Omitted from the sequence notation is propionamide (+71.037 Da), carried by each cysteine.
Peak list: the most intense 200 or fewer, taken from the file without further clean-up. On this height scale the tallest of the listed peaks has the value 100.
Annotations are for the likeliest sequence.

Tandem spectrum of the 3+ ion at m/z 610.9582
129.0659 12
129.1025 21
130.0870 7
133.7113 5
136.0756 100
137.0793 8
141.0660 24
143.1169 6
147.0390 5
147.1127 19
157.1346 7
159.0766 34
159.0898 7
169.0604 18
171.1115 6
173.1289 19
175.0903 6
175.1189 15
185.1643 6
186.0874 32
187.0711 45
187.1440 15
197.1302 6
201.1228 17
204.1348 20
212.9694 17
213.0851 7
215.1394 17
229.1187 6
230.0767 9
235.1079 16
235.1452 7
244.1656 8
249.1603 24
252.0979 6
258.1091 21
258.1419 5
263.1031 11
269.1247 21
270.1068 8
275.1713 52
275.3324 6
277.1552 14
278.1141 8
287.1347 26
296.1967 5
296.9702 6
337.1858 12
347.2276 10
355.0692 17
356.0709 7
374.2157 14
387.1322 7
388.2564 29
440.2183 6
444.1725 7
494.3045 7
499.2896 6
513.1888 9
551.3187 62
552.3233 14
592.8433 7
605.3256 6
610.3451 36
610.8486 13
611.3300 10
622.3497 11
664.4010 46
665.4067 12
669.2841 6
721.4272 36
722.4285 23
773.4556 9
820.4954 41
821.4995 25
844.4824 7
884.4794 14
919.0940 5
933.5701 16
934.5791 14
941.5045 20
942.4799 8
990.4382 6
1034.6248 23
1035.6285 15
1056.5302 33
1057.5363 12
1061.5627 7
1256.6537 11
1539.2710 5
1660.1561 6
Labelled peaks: 147.1127 y1 +K, 204.1348 y2 +G, 275.1713 y3 +A, 388.2564 y4 +I, 551.3187 y5 +Y, 664.4010 y6 +L, 884.4794 y8 +GY, 941.5045 y9 +G, 1056.5302 y10 +D, 1256.6537 y12 +SL, 187.0711 b2 +GE, 258.1091 b3 +A, 444.1725 b5 +DA, 129.1025 y1-H2O, 130.0870 y1-NH3, 258.1419 y3-NH3, 169.0604 b2-H2O, 159.0766 a2, 129.0659 internal AG, 173.1289 internal SL-CO, 201.1228 internal SL, 229.1187 internal LD, 230.0767 internal DGG, 249.1603 internal YL-CO, 277.1552 internal YL, 278.1141 internal GGY, 440.2183 internal YLY, 136.0756 imm(Y), 137.0793 imm(Y) isotope, 552.3233 y5 isotope, 665.4067 y6 isotope, 1057.5363 y10 isotope
Call: GEADAMSLDGGYLYIAGK (very high, 99%)
Modified residues: none
Chemical formula: C80H123N19O28S
Intensity explained: 50%
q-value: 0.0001
Observed mass: 1829.853 Da

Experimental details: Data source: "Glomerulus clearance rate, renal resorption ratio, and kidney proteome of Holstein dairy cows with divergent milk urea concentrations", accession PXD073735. Organism of origin: Bos taurus. The sample: strain: German Holstein; material: kidney cortex and medulla; medium: total mixed ration, 15% crude protein. Enzymatic digestion was performed using trypsin. For these measurements the instrument was Q Exactive HF.